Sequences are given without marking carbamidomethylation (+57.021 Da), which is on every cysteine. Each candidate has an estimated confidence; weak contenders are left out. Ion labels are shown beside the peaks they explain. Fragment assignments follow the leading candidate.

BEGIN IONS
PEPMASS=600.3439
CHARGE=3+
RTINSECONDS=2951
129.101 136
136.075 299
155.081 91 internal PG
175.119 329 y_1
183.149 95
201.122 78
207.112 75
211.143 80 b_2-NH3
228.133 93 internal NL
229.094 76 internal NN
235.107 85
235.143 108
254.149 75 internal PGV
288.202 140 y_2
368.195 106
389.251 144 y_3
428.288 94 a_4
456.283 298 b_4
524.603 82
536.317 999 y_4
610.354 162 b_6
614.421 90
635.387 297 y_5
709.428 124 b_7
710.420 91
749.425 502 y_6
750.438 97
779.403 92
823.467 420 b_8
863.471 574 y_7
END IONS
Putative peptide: KVDLPGVNLNNVFTLR - 0.99
Mods: none
Formula: C81H135N23O23
Calculated mass: 1798.0101 Da
Precursor mass error: -0.1 ppm
Explained intensity: 76%
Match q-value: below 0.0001
Protein match: Rieske domain-containing protein (NEZAVI_LOCUS10919, A0A9P0MRI2)
Organism: Nezara viridula
Measured neutral mass: 1798.010 Da
Residues whose order the peaks leave open: K1-L4, P5-G6

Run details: The sample derives from Nezara viridula. The proteins underwent trypsin digestion. The mass spectrometer used for acquisition was Q Exactive Plus.